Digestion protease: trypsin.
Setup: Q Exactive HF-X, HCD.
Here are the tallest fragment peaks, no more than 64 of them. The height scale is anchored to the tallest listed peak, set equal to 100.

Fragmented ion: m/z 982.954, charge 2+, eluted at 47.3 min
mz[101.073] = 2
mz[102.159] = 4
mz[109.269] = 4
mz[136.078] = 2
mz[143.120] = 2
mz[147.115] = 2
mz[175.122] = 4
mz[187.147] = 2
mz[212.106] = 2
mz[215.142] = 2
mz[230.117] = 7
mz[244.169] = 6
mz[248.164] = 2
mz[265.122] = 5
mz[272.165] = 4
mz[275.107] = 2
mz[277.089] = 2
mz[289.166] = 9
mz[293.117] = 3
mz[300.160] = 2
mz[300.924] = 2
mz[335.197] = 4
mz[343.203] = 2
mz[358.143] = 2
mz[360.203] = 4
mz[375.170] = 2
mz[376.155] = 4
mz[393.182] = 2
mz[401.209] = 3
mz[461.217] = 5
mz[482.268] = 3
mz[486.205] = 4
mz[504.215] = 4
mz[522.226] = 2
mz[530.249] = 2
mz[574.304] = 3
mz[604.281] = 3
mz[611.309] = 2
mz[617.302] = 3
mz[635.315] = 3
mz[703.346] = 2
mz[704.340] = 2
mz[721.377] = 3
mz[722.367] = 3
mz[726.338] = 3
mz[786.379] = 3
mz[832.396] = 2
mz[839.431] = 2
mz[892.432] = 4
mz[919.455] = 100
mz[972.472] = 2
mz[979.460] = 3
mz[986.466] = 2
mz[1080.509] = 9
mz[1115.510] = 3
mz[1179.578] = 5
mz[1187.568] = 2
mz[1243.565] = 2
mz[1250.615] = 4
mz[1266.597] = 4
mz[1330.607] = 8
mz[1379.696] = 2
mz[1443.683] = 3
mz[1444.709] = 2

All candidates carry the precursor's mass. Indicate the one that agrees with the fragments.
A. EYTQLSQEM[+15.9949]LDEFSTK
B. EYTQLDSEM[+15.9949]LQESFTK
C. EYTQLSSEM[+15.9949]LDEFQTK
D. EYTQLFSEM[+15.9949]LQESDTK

Candidate A: EYTQLSQEM[+15.9949]LDEFSTK. Ion types: b and y; matched: 16 for A, 10 for B, 9 for C and 8 for D.

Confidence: 0.99
Assigned peaks: {"y11": 1330.607, "y10-64": 1179.578, "a2": 265.122, "b4-18": 504.215, "y3": 335.197, "b3-18": 376.155, "y11-64": 1266.597, "b2": 293.117, "y6": 726.338, "y4": 482.268, "b8": 979.460, "y9": 1115.510, "y13^2": 786.379, "y12": 1443.683, "b5": 635.315, "b5-18": 617.302, "b4": 522.226, "y2": 248.164, "y8": 986.466, "y5": 611.309, "b7-18": 832.396, "b2-18": 275.107, "internal TQL": 343.203, "internal YTQ": 393.182, "y10": 1243.565, "internal YTQ-18": 375.170, "y7": 839.431, "b6-18": 704.340, "immonium Q": 101.073, "immonium Y": 136.078, "y1": 147.115, "y12-64": 1379.696}